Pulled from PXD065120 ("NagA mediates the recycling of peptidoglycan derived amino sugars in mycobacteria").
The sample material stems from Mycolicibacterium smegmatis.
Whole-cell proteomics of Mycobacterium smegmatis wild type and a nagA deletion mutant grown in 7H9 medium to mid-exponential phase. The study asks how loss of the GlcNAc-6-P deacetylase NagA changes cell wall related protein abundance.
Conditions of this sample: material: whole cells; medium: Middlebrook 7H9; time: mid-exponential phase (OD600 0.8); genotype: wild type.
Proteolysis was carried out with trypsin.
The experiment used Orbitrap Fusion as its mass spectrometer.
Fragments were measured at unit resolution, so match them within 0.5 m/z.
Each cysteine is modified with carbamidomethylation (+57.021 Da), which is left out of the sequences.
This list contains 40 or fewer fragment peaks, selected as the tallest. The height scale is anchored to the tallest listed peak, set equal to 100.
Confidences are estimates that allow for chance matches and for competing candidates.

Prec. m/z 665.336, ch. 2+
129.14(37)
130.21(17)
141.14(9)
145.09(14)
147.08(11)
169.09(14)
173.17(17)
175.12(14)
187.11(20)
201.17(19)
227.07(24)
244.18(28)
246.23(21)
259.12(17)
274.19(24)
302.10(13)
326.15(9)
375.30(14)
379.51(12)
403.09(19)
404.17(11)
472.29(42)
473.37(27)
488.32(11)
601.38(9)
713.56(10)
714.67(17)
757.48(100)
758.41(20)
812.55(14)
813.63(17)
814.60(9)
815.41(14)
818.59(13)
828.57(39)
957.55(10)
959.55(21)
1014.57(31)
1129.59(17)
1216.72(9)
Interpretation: LSDGEAPATLAER (secure)
Formula: C55H92N16O22 | Monoisotopic mass: 1328.6572 Da | Matched intensity: 40% | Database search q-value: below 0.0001
Peak annotations: a2 = 173.17; y1 = 175.12; b2 = 201.17; y3 = 375.30; y7 2+ = 379.51; y4 = 488.32; y7 = 757.48; y7 M+1 = 758.41; y8 = 828.57; y9 = 957.55; y10 = 1014.57; y11 = 1129.59; y12 = 1216.72